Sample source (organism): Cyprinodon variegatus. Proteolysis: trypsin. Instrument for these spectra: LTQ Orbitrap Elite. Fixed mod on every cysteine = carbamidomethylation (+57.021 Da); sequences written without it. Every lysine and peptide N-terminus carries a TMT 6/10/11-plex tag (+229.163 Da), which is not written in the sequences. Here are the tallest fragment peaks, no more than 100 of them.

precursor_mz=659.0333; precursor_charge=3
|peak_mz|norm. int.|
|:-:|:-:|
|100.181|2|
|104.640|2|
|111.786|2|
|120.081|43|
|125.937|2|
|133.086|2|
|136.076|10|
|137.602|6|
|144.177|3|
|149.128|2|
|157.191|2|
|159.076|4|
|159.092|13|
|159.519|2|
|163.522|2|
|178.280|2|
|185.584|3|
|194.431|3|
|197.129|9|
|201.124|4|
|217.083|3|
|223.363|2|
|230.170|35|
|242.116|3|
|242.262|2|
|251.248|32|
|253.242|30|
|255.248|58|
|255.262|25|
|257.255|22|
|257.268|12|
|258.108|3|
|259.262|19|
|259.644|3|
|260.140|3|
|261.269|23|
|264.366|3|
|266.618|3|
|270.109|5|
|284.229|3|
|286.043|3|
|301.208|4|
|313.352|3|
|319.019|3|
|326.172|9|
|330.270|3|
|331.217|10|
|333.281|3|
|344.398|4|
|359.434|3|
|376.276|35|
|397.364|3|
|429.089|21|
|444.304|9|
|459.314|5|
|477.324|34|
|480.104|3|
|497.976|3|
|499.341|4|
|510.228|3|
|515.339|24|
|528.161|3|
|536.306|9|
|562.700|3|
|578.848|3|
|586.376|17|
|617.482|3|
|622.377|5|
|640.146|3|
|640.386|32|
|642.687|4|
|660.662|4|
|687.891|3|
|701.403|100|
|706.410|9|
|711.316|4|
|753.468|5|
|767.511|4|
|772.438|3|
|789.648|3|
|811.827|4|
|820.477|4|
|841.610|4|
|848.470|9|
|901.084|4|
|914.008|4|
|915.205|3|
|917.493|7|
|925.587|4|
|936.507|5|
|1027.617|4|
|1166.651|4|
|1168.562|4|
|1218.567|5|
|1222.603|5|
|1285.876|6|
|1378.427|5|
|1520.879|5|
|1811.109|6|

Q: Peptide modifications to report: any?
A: No modifications to list.

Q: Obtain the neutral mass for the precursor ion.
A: That works out to 1974.078 Da: (m/z − 1.00728) × 3.

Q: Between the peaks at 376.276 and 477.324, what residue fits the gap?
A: Spacing 101.048 -> threonine (T), residue mass 101.048.

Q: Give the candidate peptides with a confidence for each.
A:
#1 TIAADFSATDIYTK | 99%

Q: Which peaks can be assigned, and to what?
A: imm. F at 120.081, imm. Y at 136.076, intact tag at 230.170, AAD internal at 258.108, b(1) at 331.217, y(1) at 376.276, b(2) at 444.304, y(2)-H2O at 459.314, y(2) at 477.324, b(3) at 515.339, b(4) at 586.376, y(3)-H2O at 622.377, y(3) at 640.386, b(5) at 701.403, y(4) at 753.468, a(6) at 820.477, b(6) at 848.470, b(7)-H2O at 917.493